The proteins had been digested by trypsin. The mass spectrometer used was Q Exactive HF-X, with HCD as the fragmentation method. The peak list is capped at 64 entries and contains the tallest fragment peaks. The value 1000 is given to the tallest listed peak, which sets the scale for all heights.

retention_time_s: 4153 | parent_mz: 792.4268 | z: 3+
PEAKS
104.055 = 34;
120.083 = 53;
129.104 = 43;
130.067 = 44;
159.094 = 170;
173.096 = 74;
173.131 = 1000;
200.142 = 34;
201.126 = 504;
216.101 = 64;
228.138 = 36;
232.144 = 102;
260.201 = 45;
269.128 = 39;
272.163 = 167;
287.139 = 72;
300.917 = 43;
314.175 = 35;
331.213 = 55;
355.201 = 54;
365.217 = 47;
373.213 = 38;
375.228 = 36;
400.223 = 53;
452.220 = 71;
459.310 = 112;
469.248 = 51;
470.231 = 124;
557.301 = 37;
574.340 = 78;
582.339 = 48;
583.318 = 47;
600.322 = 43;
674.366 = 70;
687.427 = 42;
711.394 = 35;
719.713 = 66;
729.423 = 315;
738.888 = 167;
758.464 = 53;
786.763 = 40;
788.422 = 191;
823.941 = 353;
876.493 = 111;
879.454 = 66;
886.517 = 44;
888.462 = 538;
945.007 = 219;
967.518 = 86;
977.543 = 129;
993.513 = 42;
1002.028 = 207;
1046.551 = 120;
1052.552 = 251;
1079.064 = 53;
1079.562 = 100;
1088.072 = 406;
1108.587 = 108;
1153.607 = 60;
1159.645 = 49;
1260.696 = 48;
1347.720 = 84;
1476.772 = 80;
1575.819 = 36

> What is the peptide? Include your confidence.
1. SIATNLEAVESTLC(cam)QAIDKVGR 99%

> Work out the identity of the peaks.
232.144 [y2], 331.213 [y3], 459.310 [y4], 574.340 [y5], 687.427 [y6], 758.464 [y7], 886.517 [y8], 1046.551 [y9], 1159.645 [y10], 1260.696 [y11], 1347.720 [y12], 674.366 [y12++], 1476.772 [y13], 738.888 [y13++], 788.422 [y14++], 823.941 [y15++], 888.462 [y16++], 945.007 [y17++], 1002.028 [y18++], 1052.552 [y19++], 1088.072 [y20++], 201.126 [b2], 272.163 [b3], 373.213 [b4], 879.454 [y16-H2O++], 993.513 [y18-NH3++], 1079.064 [y20-H2O++], 1079.562 [y20-NH3++], 355.201 [b4-H2O], 469.248 [b5-H2O], 470.231 [b5-NH3], 583.318 [b6-NH3], 173.131 [a2], 173.096 [internal AT], 200.142 [internal NL-CO], 216.101 [internal TN], 228.138 [internal NL], 269.128 [internal ATN-H2O], 287.139 [internal ATN], 314.175 [internal LEA], 400.223 [internal IATN]

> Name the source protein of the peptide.
Pyridoxal phosphate homeostasis protein (CKN69_12120, A0A7Z8G497, Carnobacterium divergens), residues 2 to 23.

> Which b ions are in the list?
b2, b3 and b4.

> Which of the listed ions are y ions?
y2, y3, y4, y5, y6, y7, y8, y9, y10, y11, y12, y13, y14, y15, y16, y17, y18, y19 and y20.

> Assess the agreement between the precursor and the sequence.
Against the calculated m/z of 792.4127, the error is +17.8 ppm.